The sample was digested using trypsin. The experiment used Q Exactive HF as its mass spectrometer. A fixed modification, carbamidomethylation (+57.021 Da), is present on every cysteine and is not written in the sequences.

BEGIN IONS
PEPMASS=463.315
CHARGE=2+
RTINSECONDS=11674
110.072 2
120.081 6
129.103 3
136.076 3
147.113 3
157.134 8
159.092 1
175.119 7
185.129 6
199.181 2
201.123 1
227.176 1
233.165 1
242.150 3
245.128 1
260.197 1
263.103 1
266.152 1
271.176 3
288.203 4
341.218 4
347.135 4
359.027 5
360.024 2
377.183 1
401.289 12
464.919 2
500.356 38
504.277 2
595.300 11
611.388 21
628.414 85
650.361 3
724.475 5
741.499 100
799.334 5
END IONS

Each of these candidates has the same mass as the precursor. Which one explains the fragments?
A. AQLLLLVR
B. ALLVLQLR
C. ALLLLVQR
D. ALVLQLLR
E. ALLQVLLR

Best fit: E
How many b and y ions match? 2 for A, 5 for B, 4 for C, 5 for D and 7 for E.

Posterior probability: 99%
Fragment annotation: 157.13: a2; 175.12: y1; 185.13: b2; 199.18: internal LL-CO; 227.18: internal LL; 242.15: internal LQ; 271.18: y2-NH3; 288.20: y2; 341.22: internal LQV; 401.29: y3; 500.36: y4; 611.39: y5-NH3; 628.41: y5; 724.48: y6-NH3; 741.50: y6